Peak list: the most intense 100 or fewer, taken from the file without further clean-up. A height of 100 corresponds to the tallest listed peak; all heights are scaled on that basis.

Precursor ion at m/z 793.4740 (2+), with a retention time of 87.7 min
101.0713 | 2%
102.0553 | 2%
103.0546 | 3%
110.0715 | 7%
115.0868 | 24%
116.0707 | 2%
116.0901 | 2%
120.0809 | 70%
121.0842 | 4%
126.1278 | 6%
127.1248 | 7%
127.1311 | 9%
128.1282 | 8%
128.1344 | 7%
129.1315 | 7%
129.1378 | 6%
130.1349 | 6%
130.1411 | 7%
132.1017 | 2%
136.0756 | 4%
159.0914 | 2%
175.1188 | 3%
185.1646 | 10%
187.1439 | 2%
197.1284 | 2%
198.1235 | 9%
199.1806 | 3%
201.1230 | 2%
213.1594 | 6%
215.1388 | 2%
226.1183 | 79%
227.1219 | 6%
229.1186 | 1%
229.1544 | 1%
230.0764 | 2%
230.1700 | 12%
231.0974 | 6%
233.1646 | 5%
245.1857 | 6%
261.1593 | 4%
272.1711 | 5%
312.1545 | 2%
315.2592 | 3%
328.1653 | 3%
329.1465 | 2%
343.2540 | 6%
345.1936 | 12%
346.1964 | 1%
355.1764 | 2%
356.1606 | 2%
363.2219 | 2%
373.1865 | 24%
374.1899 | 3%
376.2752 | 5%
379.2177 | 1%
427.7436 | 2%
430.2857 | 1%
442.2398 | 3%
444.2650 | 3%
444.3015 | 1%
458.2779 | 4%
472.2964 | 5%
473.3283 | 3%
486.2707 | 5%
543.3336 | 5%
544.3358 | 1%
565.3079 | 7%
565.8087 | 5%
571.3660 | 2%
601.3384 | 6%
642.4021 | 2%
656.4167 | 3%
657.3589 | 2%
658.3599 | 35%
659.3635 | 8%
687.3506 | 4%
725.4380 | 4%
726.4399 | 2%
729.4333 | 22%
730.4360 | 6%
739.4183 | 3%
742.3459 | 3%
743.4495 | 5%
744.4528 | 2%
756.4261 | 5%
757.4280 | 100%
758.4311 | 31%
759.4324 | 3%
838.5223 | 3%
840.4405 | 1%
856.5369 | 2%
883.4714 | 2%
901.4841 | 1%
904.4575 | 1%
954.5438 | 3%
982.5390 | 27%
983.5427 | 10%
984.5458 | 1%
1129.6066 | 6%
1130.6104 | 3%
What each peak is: 132.1017: y1+ +I | 245.1857: y2+ +L | 343.2540: b1+ +(+229.16)-I | 472.2964: b2+ +E | 601.3384: b3+ +E | 658.3599: b4+ +G | 757.4280: b5+ +V | 982.5390: b7+ +PQ | 1129.6066: b8+ +F | 739.4183: b5-H2O+ | 315.2592: a1+ | 444.3015: a2+ | 729.4333: a5+ | 954.5438: a7+ | 185.1646: LV-CO internal | 197.1284: VP internal | 198.1235: PQ-CO internal | 213.1594: LV internal | 226.1183: PQ internal | 233.1646: FL-CO internal | 261.1593: FL internal | 373.1865: PQF internal | 486.2707: PQFL internal | 101.0713: immonium Q | 102.0553: immonium E | 120.0809: immonium F | 230.1700: intact tag | 126.1278: reporter ion | 127.1248: reporter ion | 127.1311: reporter ion | 128.1282: reporter ion | 128.1344: reporter ion | 129.1315: reporter ion | 129.1378: reporter ion | 130.1349: reporter ion | 130.1411: reporter ion | 121.0842: immonium F M+1 | 227.1219: PQ internal M+1 | 374.1899: PQF internal M+1 | 659.3635: b4+ M+1 | 730.4360: a5+ M+1 | 758.4311: b5+ M+1 | 759.4324: b5+ M+2 | 983.5427: b7+ M+1 | 984.5458: b7+ M+2 | 1130.6104: b8+ M+1
Leading candidate: (+229.16)-IEEGVPQFLVLI (0.99)
Formula: C73[13C]4H125N14[15N]O20
Error: +0.3 ppm
Intensity explained: 77%
Bond coverage: 9 of 11
Source protein: Collagen alpha-3(VI) chain (COL6A3, P12111)
Neutral mass: 1584.933 Da
Peptide ends: one end was not made by the enzyme

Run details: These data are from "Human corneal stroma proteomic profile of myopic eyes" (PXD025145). This sample is of Homo sapiens origin. Recorded for this sample: run type: fraction series; material: corneal stroma tissue (surgical lenticule); clinical group: myopia; tmt channels: low myopia (3 pools) and high myopia (3 pools); fraction: fraction 8. Protease used: trypsin. The instrument was Q Exactive, and the fragmentation method was HCD.